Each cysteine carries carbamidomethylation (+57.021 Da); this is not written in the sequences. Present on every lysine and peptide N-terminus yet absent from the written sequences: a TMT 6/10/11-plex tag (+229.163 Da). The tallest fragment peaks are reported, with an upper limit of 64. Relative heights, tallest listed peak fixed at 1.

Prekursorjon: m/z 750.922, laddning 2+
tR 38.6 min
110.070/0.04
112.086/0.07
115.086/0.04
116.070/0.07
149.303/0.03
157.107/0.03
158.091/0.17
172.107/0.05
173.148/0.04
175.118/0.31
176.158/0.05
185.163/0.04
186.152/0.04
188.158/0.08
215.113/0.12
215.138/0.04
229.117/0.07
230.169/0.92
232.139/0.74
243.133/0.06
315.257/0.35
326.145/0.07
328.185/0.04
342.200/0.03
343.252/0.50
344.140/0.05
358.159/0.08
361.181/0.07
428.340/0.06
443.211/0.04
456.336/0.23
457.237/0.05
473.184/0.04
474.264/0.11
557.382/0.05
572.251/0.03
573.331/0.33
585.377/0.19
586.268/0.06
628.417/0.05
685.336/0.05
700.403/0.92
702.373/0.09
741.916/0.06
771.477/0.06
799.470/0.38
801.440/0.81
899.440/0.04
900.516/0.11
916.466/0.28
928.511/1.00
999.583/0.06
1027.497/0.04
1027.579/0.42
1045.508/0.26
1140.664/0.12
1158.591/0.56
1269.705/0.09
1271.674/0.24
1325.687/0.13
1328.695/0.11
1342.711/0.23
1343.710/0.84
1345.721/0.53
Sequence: LLEDVEVLEGR
How sure: confident, 99%
Calculated monoisotopic mass: 1499.8398 Da; Cleavages seen: 10 of 10; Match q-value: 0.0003; Observed mass: 1499.829 Da; Stretches of unproven order: none
What each peak is:
110.070/0.04 unknown
112.086/0.07 Imm-R-NH3
115.086/0.04 unknown
116.070/0.07 unknown
149.303/0.03 unknown
157.107/0.03 y1-H2O
158.091/0.17 y1-NH3
172.107/0.05 unknown
173.148/0.04 unknown
175.118/0.31 y1
176.158/0.05 unknown
185.163/0.04 unknown
186.152/0.04 unknown
188.158/0.08 unknown
215.113/0.12 y2-NH3
215.138/0.04 int. LE-CO
229.117/0.07 int. VE
230.169/0.92 tag ion
232.139/0.74 y2
243.133/0.06 int. LE
315.257/0.35 a1
326.145/0.07 unknown
328.185/0.04 int. VEV
342.200/0.03 int. EVL
343.252/0.50 b1
344.140/0.05 int. EDV
358.159/0.08 int. LED
361.181/0.07 y3
428.340/0.06 a2
443.211/0.04 int. DVEV
456.336/0.23 b2
457.237/0.05 y4-NH3
473.184/0.04 int. EDVE
474.264/0.11 y4
557.382/0.05 a3
572.251/0.03 unknown
573.331/0.33 y5
585.377/0.19 b3
586.268/0.06 unknown
628.417/0.05 unknown
685.336/0.05 unknown
700.403/0.92 b4
702.373/0.09 y6
741.916/0.06 precursor-H2O^2
771.477/0.06 a5
799.470/0.38 b5
801.440/0.81 y7
899.440/0.04 y8-NH3
900.516/0.11 a6
916.466/0.28 y8
928.511/1.00 b6
999.583/0.06 a7
1027.497/0.04 y9-H2O
1027.579/0.42 b7
1045.508/0.26 y9
1140.664/0.12 b8
1158.591/0.56 y10
1269.705/0.09 b9
1271.674/0.24 unknown
1325.687/0.13 unknown
1328.695/0.11 unknown
1342.711/0.23 unknown
1343.710/0.84 unknown
1345.721/0.53 unknown

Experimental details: Cleavage enzyme: trypsin. Fragmentation method: HCD.